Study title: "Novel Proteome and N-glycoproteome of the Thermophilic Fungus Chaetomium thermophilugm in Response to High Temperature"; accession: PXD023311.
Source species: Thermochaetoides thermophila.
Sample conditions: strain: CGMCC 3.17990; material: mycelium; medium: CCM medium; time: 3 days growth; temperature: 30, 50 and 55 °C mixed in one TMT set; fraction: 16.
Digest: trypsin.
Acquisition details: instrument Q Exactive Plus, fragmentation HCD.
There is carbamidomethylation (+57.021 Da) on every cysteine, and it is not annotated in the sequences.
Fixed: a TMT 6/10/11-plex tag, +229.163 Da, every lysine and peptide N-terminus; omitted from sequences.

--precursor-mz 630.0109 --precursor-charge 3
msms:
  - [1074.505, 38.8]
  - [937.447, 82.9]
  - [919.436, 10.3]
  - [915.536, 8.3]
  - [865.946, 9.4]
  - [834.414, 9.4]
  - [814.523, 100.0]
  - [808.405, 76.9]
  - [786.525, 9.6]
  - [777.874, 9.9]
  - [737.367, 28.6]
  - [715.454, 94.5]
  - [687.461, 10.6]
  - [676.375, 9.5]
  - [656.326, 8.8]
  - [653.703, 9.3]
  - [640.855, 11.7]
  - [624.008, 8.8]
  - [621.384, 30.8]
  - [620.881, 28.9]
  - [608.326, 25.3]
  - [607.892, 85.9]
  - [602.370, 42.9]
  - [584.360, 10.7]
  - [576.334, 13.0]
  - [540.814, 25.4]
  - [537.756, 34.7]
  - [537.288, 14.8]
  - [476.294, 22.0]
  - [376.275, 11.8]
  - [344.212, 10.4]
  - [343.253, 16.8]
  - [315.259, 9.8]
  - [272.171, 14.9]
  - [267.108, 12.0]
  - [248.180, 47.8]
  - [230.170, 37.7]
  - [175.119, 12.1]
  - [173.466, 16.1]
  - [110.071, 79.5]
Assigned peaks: 110.07: Imm-H; 175.12: y1; 230.17: cleaved tag; 267.11: internal HE; 272.17: y2; 315.26: a1; 343.25: b1; 476.29: b7++; 537.29: y4; 537.76: y9++; 540.81: b8++; 576.33: b9++; 584.36: b4-H2O; 602.37: b4; 608.33: y5; 624.01: prec-H2O+++; 640.86: b10++; 676.38: b11++; 687.46: a5; 715.45: b5; 737.37: y6; 786.53: a6; 808.41: y7; 814.52: b6; 919.44: y8-H2O; 937.45: y8; 1074.51: y9
Ranking: {"ITGTLVHEAEAHQPR": 0.99}
Molecular formula: C79[13C]4H135N24[15N]O25
Theoretical neutral mass: 1887.0165 Da
Precursor mass error: -3.0 ppm
Backbone bonds with an ion: 11 of 14
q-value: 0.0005
Protein: CTLH domain-containing protein (CTHT_0061820, G0SFF1)
Location: 725-739
Organism: Chaetomium thermophilum
Precursor neutral mass: 1887.011 Da